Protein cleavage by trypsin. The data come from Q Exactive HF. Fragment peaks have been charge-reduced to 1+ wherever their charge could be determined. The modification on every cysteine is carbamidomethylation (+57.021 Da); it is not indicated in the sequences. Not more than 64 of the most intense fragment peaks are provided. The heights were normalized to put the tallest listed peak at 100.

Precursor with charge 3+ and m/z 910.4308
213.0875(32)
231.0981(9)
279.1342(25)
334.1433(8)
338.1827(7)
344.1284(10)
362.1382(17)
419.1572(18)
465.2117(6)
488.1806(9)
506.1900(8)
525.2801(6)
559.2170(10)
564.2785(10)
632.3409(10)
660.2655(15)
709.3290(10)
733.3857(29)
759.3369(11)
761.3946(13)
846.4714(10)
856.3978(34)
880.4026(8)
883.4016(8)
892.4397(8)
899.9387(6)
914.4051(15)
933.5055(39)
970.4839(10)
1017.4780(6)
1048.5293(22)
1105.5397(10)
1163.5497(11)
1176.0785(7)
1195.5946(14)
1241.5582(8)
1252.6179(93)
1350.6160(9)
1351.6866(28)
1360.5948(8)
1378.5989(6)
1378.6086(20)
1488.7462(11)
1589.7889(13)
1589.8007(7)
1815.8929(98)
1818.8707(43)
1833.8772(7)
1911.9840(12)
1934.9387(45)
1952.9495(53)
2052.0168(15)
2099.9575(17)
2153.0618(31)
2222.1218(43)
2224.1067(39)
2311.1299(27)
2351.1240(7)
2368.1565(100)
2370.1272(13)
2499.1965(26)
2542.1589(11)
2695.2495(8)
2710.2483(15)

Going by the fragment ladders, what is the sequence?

The precursor's neutral mass is 2728.271 Da, given m/z 910.4308 and charge 3+.

With water plus a proton (19.018) as the starting point, the y ladder from the C-terminus reads:
y ion 632.3409: +613.3231 = a stretch that the mass alone does not identify
y ion 733.3857: +101.0448 = T
y ion 846.4714: +113.0857 = L/I
y ion 933.5055: +87.0341 = S
y ion 1048.5293: +115.0238 = D
y ion 1195.5946: +147.0653 = F
y ion 1252.6179: +57.0233 = G
y ion 1351.6866: +99.0687 = V
y ion 1488.7462: +137.0596 = H
y ion 1589.7889: +101.0427 = T
y ion 1815.8929: +226.1040 = a gap that may be E + P (this step gives no order)
y ion 1952.9495: +137.0566 = H
y ion 2052.0168: +99.0673 = V
y ion 2153.0618: +101.0450 = T
y ion 2224.1067: +71.0449 = A
y ion 2311.1299: +87.0232 = S
y ion 2368.1565: +57.0266 = G
y ion 2499.1965: +131.0400 = M
How far from the last y ion to MH+? 230.08 = a gap that may be E + T (this step gives no order)

The b ions, taken from the N-terminus, build up from a proton (1.007):
b2 231.0981: +230.0908 = a gap that may be E + T, or M + V (this step gives no order)
b3 362.1382: +131.0401 = M
b4 419.1572: +57.0190 = G
b5 506.1900: +87.0328 = S
b ion 914.4051: +408.2151 = a stretch that the mass alone does not identify
b ion 1241.5582: +327.1531 = a stretch that the mass alone does not identify
b ion 1378.6086: +137.0504 = H

These steps get as far as [230.0908 Da]MGSATVH[226.1040 Da]THVGFDSLT[613.3231 Da], leaving the gaps open. Each L may be isoleucine.

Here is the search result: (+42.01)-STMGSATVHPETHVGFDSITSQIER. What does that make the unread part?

- (+42.01)-ST: calculated 230.090, observed 230.0908
- PE: calculated 226.095, observed 226.1040
- SQIER: calculated 613.318, observed 613.3231
The peptide's calculated mass is 2728.276 Da.

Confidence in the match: very high, 99%
Peak annotations:
y5 632.3409
y6 733.3857
y7 846.4714
y8 933.5055
y9 1048.5293
y10 1195.5946
y11 1252.6179
y12 1351.6866
y13 1488.7462
y14 1589.7889
y16 1815.8929
y17 1952.9495
y18 2052.0168
y19 2153.0618
y20 2224.1067
y21 2311.1299
y22 2368.1565
y23 2499.1965
b2 231.0981
b3 362.1382
b4 419.1572
b5 506.1900
b9 914.4051
b12 1241.5582
b13 1378.6086
y16-NH3(2+) 899.9387
y17-H2O 1934.9387
y22-NH3 2351.1240
y22-NH3(2+) 1176.0785
b2-H2O 213.0875
b3-H2O 344.1284
b5-H2O 488.1806
b6-H2O 559.2170
b7-H2O 660.2655
b8-H2O 759.3369
b13-H2O 1360.5948
a3 334.1433
a13 1350.6160
int. TVH 338.1827
int. HPET 465.2117
int. PETHV 564.2785